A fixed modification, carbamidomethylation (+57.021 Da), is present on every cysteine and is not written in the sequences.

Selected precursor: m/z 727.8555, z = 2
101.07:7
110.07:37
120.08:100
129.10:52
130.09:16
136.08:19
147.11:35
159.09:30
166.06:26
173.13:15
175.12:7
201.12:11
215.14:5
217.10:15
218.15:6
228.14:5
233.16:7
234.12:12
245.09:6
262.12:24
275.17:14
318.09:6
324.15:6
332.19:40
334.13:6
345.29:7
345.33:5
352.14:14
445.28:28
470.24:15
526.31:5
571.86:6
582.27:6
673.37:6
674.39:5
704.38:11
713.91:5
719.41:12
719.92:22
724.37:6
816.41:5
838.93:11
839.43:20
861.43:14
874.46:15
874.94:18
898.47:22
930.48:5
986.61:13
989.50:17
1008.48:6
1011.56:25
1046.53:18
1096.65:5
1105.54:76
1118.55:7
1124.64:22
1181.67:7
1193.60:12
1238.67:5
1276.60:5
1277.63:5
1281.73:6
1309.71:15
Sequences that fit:
  FNFGN(+0.98)GLQMLGQK	high
Elemental formula: C65H99N17O19S | Calculated monoisotopic mass: 1453.7024 Da | Precursor mass error: -4.1 ppm | Share of listed intensity explained: 39% | Cleavages seen: 8 of 12 | From protein: Fatty acid CoA ligase Acsl3 (ACSL3, O95573) | Organism: Homo sapiens | Neutral mass: 1453.696 Da
Peak assignments:
101.07:7 immonium Q
110.07:37 none
120.08:100 immonium F
129.10:52 y1-H2O
130.09:16 y1-NH3
136.08:19 none
147.11:35 y1
159.09:30 none
166.06:26 none
173.13:15 none
175.12:7 none
201.12:11 none
215.14:5 none
217.10:15 none
218.15:6 none
228.14:5 none
233.16:7 none
234.12:12 a2
245.09:6 b2-NH3
262.12:24 b2
275.17:14 y2
318.09:6 none
324.15:6 none
332.19:40 y3
334.13:6 none
345.29:7 none
345.33:5 none
352.14:14 none
445.28:28 y4
470.24:15 none
526.31:5 none
571.86:6 none
582.27:6 none
673.37:6 none
674.39:5 none
704.38:11 y6
713.91:5 none
719.41:12 none
719.92:22 none
724.37:6 none
816.41:5 none
838.93:11 none
839.43:20 none
861.43:14 none
874.46:15 none
874.94:18 none
898.47:22 none
930.48:5 none
986.61:13 none
989.50:17 y9
1008.48:6 none
1011.56:25 none
1046.53:18 y10
1096.65:5 none
1105.54:76 none
1118.55:7 none
1124.64:22 none
1181.67:7 none
1193.60:12 y11
1238.67:5 none
1276.60:5 none
1277.63:5 none
1281.73:6 none
1309.71:15 none

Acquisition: Sample origin: Homo sapiens. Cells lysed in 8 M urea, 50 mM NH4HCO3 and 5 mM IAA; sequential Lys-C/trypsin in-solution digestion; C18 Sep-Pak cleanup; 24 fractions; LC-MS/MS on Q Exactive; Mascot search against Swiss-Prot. Recorded for this sample: run type: fraction series; strain: Hep3B; material: cells; health: hepatocellular carcinoma; method: Q Exactive, data-dependent LC-MS/MS; fraction: fraction 16. The data were collected using HCD fragmentation.